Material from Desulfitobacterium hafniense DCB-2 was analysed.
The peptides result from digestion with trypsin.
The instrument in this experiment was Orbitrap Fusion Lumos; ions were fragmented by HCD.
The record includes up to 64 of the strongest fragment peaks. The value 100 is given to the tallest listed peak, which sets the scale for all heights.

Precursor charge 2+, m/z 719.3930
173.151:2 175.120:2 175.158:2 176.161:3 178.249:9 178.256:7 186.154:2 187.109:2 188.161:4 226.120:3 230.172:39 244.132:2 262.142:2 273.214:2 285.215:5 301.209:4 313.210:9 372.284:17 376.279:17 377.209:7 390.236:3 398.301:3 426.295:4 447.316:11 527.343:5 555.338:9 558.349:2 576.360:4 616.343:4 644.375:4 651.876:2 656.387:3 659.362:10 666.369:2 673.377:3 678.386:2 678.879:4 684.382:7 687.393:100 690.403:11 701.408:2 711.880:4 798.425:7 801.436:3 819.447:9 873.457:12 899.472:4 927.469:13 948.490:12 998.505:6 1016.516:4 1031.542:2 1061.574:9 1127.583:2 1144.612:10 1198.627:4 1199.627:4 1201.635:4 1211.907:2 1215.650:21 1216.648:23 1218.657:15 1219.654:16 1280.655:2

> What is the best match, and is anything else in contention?
[TMT6plex]-M[Oxidation]IEENEAK[TMT6plex]
Reliability: 99%

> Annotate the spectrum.
687.39 p-CH4SO 2+, 230.17 whole tag, 376.28 y1, 927.47 b6-CH4SO, 948.49 y6, 447.32 y2, 690.40 y4, 1061.57 y7, 555.34 b3-CH4SO, 819.45 y5, 684.38 b4-CH4SO, 798.43 b5-CH4SO, 377.21 b1, 998.51 b7-CH4SO, 426.30 b2-CH4SO, 576.36 y3, 673.38 y4-NH3, 801.44 y5-H2O, 558.35 y3-H2O

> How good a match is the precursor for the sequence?
A theoretical m/z of 719.3866 puts the error at +8.9 ppm.

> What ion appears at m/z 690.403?
The peak at m/z 690.403 is the ion y4, which here means the last 4 residues (NEAK), charge 1+.

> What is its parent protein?
Transcriptional regulator, MerR family (Dhaf_1083, B8FZR9), residues 127 to 134.

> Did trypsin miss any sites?
Count: 0.